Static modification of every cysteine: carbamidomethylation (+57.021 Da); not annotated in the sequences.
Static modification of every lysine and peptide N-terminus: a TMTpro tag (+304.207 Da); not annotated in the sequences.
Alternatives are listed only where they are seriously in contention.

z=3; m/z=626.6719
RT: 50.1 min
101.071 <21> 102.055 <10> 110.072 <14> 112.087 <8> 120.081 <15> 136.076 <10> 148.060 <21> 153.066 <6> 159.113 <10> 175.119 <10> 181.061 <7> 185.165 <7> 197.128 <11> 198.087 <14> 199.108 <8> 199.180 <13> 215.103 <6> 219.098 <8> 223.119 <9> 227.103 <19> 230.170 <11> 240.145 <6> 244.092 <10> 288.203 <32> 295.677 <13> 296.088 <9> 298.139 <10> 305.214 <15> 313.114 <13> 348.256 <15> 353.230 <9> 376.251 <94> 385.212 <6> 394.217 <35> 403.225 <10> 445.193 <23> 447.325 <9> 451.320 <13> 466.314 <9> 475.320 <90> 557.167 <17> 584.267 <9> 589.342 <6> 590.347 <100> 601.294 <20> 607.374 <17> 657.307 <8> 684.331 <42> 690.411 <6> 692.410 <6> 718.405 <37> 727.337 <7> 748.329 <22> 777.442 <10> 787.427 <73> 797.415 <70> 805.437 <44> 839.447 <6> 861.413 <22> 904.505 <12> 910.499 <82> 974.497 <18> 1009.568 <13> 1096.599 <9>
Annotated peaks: 101.07 is imm Q, 102.06 is imm E, 112.09 is imm R-NH3, 148.06 is y1, 199.11 is int. PE-CO, 215.10 is int. VD, 219.10 is y2, 227.10 is int. PE, 244.09 is int. DQ, 298.14 is int. PEA, 305.21 is cleaved tag, 348.26 is a1, 376.25 is b1, 445.19 is y4, 447.33 is a2, 475.32 is b2, 584.27 is y5-NH3, 590.35 is b3, 601.29 is y5, 684.33 is y6-CH4SO, 690.41 is a4, 718.41 is b4, 748.33 is y6, 777.44 is a5, 787.43 is b5-H2O, 797.42 is y7-CH4SO, 805.44 is b5, 861.41 is y7, 904.51 is b6, 910.50 is y8-CH4SO, 974.50 is y8, 1009.57 is y9-CH4SO, 1096.60 is y10-CH4SO
Suggested sequence: AVDQSVLLM[Oxidation]RPEAE (prob. 99%)
Calculated monoisotopic mass: 1876.9889 Da
Error: +2.6 ppm
Backbone bonds with an ion: 12 of 13
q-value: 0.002
Source protein: Alpha-2-macroglobulin (A2M, Q7SIH1)
Residues: 599-612
Peptide ends: one end was not made by the enzyme

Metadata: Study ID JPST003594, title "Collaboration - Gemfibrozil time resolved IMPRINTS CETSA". Sample organism: Homo sapiens. The sample: strain: PC3; fraction: 7. The sample was digested using trypsin. Spectra were acquired by HCD fragmentation; the instrument was Q Exactive.